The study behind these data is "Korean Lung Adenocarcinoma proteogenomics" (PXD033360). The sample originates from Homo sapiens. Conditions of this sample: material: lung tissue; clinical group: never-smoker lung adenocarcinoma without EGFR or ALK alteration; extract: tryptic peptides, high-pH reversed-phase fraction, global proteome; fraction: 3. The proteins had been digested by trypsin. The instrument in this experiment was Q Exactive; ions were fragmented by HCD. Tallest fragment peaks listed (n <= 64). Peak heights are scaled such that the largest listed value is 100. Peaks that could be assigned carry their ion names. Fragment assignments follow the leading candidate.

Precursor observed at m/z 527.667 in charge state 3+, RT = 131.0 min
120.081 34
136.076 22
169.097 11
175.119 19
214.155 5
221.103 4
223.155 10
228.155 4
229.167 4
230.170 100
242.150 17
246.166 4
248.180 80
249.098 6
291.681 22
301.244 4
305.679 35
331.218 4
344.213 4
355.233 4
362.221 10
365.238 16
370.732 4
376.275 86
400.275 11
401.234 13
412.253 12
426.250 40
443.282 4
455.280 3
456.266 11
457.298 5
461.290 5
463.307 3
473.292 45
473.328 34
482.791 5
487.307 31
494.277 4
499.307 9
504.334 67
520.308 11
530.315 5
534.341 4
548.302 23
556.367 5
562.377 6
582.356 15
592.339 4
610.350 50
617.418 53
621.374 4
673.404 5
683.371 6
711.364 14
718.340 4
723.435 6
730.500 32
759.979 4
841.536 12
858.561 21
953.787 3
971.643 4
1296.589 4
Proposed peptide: unassigned
Neutral mass: 1579.979 Da